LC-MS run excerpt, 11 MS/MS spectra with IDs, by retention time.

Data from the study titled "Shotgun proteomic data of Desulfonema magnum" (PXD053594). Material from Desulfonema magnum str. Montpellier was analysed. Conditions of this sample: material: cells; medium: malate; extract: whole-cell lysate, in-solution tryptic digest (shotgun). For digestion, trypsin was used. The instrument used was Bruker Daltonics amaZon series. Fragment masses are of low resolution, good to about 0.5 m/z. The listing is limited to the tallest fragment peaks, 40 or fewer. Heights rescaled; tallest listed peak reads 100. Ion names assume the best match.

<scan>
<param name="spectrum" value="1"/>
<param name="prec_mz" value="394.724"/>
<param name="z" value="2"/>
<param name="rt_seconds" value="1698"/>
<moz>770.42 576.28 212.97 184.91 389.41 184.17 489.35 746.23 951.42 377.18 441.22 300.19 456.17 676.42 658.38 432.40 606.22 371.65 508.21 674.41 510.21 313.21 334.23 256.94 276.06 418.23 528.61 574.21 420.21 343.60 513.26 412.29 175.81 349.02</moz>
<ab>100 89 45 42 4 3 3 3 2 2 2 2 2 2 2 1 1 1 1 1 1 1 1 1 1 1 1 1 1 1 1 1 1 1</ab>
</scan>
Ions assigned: y5 = 489.35, y6 +S = 576.28, b2 +LV = 212.97, a2 = 184.91
What it could be:
1) LVSGVGEK (prob. 98%)
Monoisotopic mass: 787.4440 Da
Organism: Desulfonema magnum

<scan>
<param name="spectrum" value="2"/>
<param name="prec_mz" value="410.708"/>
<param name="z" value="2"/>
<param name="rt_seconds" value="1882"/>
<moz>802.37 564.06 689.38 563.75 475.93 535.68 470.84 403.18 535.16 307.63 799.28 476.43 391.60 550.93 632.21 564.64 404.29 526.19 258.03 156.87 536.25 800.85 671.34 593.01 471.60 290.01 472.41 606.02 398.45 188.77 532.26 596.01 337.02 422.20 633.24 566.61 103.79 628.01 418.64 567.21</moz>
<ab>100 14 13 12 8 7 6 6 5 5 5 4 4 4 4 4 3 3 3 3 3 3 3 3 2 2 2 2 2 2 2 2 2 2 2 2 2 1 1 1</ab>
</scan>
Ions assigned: y6 = 632.21, y7 +G = 689.38, b3 +MGT = 290.01, b4 +L = 403.18, b5 +E = 532.26, y7-H2O = 671.34, y6 M+1 = 633.24
What it could be:
1) MGTLEAAK (prob. 90%)
Monoisotopic mass: 819.4160 Da
Organism: Desulfonema magnum

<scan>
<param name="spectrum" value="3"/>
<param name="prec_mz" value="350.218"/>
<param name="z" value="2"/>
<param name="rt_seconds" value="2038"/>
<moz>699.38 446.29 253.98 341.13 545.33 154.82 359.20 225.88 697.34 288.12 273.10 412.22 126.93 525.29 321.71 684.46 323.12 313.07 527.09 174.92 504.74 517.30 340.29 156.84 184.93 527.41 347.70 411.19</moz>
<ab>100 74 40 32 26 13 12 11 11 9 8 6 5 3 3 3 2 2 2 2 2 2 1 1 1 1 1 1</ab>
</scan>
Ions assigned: y2 +LR = 288.12, y3 +A = 359.20, y4 +S = 446.29, y5 +V = 545.33, y5^2 = 273.10, y6^2 +P = 321.71, b3 +GPV = 253.98, b5 +SA = 412.22, b6 +L = 525.29, b4-H2O = 323.12, a2 = 126.93
What it could be:
1) GPVSALR (prob. 99%)
Monoisotopic mass: 698.4075 Da
Organism: Desulfonema magnum

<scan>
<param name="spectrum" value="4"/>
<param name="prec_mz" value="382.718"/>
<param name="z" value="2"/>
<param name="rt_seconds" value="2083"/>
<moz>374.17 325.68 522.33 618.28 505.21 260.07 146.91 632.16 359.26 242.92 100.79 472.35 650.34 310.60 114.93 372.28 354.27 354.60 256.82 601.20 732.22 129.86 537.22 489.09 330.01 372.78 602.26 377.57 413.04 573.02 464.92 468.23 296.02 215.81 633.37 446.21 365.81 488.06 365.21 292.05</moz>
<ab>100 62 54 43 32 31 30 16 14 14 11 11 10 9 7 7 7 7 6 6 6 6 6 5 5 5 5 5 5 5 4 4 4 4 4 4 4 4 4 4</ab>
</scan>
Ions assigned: y1 +K = 146.91, y2 +L = 260.07, y3 +V = 359.26, y4 +Y = 522.33, y5 +Q = 650.34, y5^2 = 325.68, y6^2 +G = 354.27, b2 +GG = 114.93, b3 +Q = 242.92, b5 +YV = 505.21, b6 +L = 618.28, b6-NH3 = 601.20
What it could be:
1) GGQYVLK (prob. 99%)
Monoisotopic mass: 763.4228 Da
Organism: Desulfonema magnum

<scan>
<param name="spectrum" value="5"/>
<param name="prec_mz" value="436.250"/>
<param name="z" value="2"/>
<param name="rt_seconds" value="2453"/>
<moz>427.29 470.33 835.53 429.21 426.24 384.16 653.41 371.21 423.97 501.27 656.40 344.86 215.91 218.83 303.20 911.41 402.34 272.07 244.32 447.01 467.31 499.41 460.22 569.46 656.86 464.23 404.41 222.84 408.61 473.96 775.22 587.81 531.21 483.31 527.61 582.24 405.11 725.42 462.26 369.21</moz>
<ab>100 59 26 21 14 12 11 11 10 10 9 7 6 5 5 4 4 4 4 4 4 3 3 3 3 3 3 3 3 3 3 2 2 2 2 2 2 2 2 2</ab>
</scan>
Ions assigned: y2 +PR = 272.07, y3 +V = 371.21, y4 +V = 470.33, y5 +V = 569.46, y6 +S = 656.40, b3 +NTS = 303.20, b4 +V = 402.34, b5 +V = 501.27, b4-H2O = 384.16, b5-H2O = 483.31, b6-H2O = 582.24, prec-H2O^2 = 427.29
What it could be:
1) NTSVVVPR (prob. 99%)
Monoisotopic mass: 870.4923 Da
Organism: Desulfonema magnum

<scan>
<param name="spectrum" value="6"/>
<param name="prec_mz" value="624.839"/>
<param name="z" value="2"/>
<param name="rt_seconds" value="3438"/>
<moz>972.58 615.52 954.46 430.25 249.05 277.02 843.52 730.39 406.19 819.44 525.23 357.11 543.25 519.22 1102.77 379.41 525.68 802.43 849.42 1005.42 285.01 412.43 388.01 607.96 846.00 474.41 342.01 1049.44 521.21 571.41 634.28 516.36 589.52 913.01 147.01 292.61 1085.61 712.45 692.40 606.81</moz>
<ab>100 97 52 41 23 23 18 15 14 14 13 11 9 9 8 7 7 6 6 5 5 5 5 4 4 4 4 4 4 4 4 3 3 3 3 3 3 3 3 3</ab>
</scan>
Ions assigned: y1 +K = 147.01, y4 +PSV = 430.25, y6 +GK = 615.52, y7 +D = 730.39, y8 +L = 843.52, y9 +E = 972.58, b2 +YI = 277.02, b3 +E = 406.19, b4 +L = 519.22, b5 +D = 634.28, b7 +GK = 819.44, y7-H2O = 712.45, b7-NH3 = 802.43, a2 = 249.05
What it could be:
1) YIELDGKPSVK (prob. 99%)
Monoisotopic mass: 1247.6762 Da
Organism: Desulfonema magnum

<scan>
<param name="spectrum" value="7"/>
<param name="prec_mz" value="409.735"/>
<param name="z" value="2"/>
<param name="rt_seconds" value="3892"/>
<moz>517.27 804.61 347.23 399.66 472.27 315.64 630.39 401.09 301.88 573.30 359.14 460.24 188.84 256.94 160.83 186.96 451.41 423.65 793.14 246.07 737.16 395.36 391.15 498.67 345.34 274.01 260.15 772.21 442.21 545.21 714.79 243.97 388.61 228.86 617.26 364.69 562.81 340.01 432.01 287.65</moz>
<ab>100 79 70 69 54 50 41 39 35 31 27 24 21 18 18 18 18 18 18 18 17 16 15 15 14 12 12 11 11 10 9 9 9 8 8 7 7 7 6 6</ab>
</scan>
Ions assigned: y2 +AR = 246.07, y3 +T = 347.23, y4 +I = 460.24, y5 +G = 517.27, y6 +L = 630.39, y6^2 = 315.64, b4 = 359.14, b5 +I = 472.27, b6 +T = 573.30, y4-H2O = 442.21, prec-H2O^2 = 401.09
What it could be:
1) GMLGITAR (prob. 99%)
Monoisotopic mass: 817.4480 Da
Organism: Desulfonema magnum

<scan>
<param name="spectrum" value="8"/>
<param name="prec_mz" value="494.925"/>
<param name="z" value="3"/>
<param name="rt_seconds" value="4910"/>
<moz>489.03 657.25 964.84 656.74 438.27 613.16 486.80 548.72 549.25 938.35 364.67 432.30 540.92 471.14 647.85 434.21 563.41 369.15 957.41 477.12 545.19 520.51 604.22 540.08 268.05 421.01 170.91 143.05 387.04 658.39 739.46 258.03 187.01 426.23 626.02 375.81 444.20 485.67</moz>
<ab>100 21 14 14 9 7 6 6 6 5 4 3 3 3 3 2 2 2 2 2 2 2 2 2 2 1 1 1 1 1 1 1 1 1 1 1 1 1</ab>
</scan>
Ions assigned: y6^2 = 364.67, y8 +PI = 938.35, y10^2 +GT = 548.72, y12^2 +SE = 657.25, y12^3 = 438.27, y12-H2O^2 = 647.85, prec-H2O^3 = 489.03
What it could be:
1) GLSEGTPIPDHFGR (prob. 99%)
Monoisotopic mass: 1481.7263 Da
Organism: Desulfonema magnum

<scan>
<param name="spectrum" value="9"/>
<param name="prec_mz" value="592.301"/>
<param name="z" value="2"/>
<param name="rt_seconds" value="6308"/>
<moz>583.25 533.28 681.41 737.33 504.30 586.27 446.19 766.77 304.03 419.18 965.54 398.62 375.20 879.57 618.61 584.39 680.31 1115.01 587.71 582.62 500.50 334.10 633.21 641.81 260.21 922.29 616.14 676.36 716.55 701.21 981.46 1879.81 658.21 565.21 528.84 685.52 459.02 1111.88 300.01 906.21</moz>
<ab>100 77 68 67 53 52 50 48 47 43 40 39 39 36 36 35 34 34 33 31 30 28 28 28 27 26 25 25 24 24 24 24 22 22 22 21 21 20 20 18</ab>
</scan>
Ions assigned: y2 +ER = 304.03, y3 +A = 375.20, y4 +A = 446.19, y5 +S = 533.28, y6 +F = 680.31, y7 +G = 737.33, y9 +DL = 965.54, b3 +AFD = 334.10, b5 +LG = 504.30, b6-H2O = 633.21, a4 = 419.18, a10 = 981.46, prec-H2O^2 = 583.25
What it could be:
1) AFDLGFSAAER (prob. 99%)
Monoisotopic mass: 1182.5669 Da
Organism: Desulfonema magnum

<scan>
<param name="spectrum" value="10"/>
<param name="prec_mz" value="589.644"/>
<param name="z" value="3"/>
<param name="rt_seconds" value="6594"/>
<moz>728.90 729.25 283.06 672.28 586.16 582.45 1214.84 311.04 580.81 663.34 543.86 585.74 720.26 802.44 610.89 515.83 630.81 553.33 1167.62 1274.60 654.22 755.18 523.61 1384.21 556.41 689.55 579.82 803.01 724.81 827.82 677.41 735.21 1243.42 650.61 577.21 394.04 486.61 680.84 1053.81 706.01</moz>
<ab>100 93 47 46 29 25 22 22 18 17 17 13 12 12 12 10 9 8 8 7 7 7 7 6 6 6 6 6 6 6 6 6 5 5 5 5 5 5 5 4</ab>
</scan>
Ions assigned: y7^2 = 394.04, y10^2 +GNE = 543.86, y11 +Q = 1214.84, y12^2 +E = 672.28, y13^2 +L = 728.90, b2 +YF = 311.04, b4 +LE = 553.33, b12^2 = 689.55, a2 = 283.06, b5-H2O or y12-H2O^2 = 663.34, b6-H2O or y13-H2O^2 = 720.26
What it could be:
1) YFLEQGNEIIGLDKK (prob. 90%)
Monoisotopic mass: 1765.9251 Da
Organism: Desulfonema magnum

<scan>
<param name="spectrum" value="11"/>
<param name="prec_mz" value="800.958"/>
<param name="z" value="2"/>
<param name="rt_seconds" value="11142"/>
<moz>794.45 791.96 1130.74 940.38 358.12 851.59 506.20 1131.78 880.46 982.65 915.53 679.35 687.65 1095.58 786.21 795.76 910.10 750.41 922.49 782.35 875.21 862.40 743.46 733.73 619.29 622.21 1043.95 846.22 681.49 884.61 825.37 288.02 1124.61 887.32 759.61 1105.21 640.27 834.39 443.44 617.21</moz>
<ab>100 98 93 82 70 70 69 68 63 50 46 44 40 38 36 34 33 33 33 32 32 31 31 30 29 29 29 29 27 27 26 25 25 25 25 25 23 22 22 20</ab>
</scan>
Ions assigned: y4 = 506.20, y5 +L = 619.29, y6 +M = 750.41, y10 = 1130.74, y11^2 +I = 622.21, b3 +IIM = 358.12, b6 +IPL = 681.49, b7 +I = 794.45, b8 +G = 851.59, b9 +M = 982.65, b10 +L = 1095.58, a4 = 443.44, prec-H2O^2 = 791.96, y10 M+1 = 1131.78
What it could be:
1) IIMIPLIGMLDSER (prob. 99%)
Monoisotopic mass: 1599.8728 Da
Organism: Desulfonema magnum